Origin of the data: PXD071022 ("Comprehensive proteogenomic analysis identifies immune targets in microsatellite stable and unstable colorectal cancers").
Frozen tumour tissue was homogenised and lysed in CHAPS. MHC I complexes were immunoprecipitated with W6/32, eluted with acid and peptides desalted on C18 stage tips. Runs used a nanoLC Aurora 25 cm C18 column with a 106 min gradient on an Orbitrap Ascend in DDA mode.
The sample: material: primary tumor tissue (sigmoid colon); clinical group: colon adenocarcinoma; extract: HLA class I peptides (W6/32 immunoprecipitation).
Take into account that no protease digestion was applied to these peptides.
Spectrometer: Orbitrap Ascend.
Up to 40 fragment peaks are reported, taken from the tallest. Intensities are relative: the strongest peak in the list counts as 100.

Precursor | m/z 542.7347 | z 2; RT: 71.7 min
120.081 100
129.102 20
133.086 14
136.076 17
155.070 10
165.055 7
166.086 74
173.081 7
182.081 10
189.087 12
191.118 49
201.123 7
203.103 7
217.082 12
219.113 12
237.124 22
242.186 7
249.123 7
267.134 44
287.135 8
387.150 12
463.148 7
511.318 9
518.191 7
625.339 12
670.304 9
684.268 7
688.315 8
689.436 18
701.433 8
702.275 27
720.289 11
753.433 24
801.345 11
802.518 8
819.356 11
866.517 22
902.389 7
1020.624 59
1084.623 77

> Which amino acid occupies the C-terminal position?
F, phenylalanine.

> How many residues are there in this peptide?
Residue count: 10.

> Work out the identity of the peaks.
m/z 120.08: imm F
m/z 166.09: y1
m/z 189.09: a2
m/z 217.08: b2
m/z 219.11: y2-18
m/z 237.12: y2
m/z 287.14: int TGQ
m/z 463.15: b4
m/z 702.28: b7-18
m/z 720.29: b7

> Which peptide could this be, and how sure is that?
SEMDVTGQAF (0.99)

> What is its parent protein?
E3 ubiquitin-protein ligase BRE1A (RNF20, Q5VTR2), residues 730 to 739; it is shared, with other genes numbering 1.